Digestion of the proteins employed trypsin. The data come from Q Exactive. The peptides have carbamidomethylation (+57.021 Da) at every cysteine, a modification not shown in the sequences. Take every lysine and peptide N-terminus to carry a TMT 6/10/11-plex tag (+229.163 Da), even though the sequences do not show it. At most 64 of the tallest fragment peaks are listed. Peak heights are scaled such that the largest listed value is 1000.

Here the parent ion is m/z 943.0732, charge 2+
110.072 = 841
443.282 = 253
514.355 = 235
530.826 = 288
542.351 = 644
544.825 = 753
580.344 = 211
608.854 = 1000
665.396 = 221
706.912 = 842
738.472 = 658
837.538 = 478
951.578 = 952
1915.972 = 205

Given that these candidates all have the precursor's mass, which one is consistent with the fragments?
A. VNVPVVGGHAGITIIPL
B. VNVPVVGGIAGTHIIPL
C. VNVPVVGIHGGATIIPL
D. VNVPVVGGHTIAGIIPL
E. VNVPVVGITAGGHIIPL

A fits best. Matching b and y ions: 9 for A, 5 for B, 5 for C, 6 for D and 4 for E.

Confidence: very high
Explained peaks: imm. H 110.072; b2 443.282; a3 514.355; b3 542.351; b9 2+ 544.825; b10 2+ 580.344; b11 2+ 608.854; b12 2+ 665.396; b13-H2O 2+ 706.912; b5 738.472; b6 837.538; b8 951.578